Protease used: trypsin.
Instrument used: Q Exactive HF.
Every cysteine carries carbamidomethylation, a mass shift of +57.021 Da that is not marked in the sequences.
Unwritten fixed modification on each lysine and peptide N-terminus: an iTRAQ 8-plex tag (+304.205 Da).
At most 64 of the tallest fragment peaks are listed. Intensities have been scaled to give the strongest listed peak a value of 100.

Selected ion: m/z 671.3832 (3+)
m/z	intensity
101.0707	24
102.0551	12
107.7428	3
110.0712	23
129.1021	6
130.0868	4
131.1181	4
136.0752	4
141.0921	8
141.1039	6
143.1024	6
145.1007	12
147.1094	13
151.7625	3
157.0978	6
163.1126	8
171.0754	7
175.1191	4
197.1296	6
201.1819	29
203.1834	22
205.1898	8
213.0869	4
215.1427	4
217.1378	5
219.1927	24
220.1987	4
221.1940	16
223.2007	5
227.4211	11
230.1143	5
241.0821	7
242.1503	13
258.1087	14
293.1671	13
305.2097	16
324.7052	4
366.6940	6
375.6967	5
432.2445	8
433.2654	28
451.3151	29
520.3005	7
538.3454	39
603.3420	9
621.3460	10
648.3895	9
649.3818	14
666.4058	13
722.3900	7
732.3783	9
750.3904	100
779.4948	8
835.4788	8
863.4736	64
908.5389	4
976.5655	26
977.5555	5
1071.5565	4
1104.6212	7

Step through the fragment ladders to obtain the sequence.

Charge 3+ and m/z 671.3832 put the neutral mass of the precursor at 2011.128 Da.

We read the y series from the C-terminus, starting from water plus a proton (19.018):
y1 451.3151: +432.2973 = K(+304.21)
y2 538.3454: +87.0303 = S
y3 666.4058: +128.0604 = Q
y4 779.4948: +113.0890 = L/I
y5 908.5389: +129.0441 = E
Last y ion to MH+: 1103.60 = a stretch that the mass alone does not identify

b ions, from the N-terminus, starting at a proton (1.007):
b1 433.2654: +432.2581 = Q with the terminal +304.21
b2 520.3005: +87.0351 = S
b3 621.3460: +101.0455 = T
b4 750.3904: +129.0444 = E
b5 863.4736: +113.0832 = L/I
b6 976.5655: +113.0919 = L/I
b7 1104.6212: +128.0557 = Q

Calculated mass 2011.141 Da; matched peptide QSTEILQELQSK. These steps cannot tell L from I.

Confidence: near certain, 99%
Annotated peaks: 750.39 is b4, 863.47 is b5, 538.35 is y2, 451.32 is y1, 433.27 is b1, 976.57 is b6, 101.07 is immonium Q, 305.21 is cleaved tag, 649.38 is y3-NH3, 258.11 is QE internal, 242.15 is LQ internal, 666.41 is y3, 102.06 is immonium E, 621.35 is b3, 603.34 is b3-H2O, 648.39 is y3-H2O, 732.38 is b4-H2O, 779.49 is y4, 835.48 is a5, 1104.62 is b7, 520.30 is b2, 230.11 is QE-CO internal, 908.54 is y5, 324.71 is y3-H2O^2